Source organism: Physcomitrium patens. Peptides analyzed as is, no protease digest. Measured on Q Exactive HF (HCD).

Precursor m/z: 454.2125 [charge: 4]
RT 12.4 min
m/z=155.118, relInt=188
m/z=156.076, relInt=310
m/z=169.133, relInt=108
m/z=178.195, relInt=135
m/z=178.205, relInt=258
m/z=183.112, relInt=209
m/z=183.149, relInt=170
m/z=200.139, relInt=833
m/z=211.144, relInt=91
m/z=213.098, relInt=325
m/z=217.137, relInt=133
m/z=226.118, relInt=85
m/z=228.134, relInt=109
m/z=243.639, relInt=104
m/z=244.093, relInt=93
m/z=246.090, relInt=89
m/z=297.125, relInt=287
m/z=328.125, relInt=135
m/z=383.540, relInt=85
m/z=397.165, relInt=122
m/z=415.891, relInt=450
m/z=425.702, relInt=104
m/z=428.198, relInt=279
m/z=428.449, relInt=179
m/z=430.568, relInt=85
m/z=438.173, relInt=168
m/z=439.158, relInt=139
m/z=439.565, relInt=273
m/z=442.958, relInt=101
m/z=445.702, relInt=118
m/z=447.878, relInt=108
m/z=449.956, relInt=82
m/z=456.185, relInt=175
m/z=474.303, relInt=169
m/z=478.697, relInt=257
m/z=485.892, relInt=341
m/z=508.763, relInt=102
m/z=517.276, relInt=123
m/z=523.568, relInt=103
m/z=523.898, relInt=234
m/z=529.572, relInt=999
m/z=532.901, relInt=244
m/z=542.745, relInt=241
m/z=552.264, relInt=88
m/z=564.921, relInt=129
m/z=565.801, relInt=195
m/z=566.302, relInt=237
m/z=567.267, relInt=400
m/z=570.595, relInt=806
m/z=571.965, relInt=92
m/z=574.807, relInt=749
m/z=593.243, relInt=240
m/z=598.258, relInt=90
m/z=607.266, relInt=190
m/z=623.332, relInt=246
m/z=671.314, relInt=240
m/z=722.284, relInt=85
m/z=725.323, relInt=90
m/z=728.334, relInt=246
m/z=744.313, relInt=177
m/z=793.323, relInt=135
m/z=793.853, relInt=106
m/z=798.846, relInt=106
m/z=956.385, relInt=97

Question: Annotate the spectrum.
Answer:
* 156.076 = y1
* 213.098 = y2
* 328.125 = y3
* 456.185 = y4
* 593.243 = y5
* 297.125 = y5(2+)
* 722.284 = y6
* 793.323 = y7
* 397.165 = y7(2+)
* 956.385 = y8
* 478.697 = y8(2+)
* 542.745 = y9(2+)
* 607.266 = y10(2+)
* 671.314 = y11(2+)
* 447.878 = y11(3+)
* 728.334 = y12(2+)
* 485.892 = y12(3+)
* 793.853 = y13(2+)
* 529.572 = y13(3+)
* 567.267 = y14(3+)
* 425.702 = y14(4+)
* 228.134 = b2
* 438.173 = y4-H2O
* 439.158 = y4-NH3
* 598.258 = y10-H2O(2+)
* 200.139 = a2
* 449.956 = parent-NH3(4+)
* 244.093 = QD internal
* 246.090 = MN internal

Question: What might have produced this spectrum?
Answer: NLMNKEKYAEHQDGH
Probability correct: 99%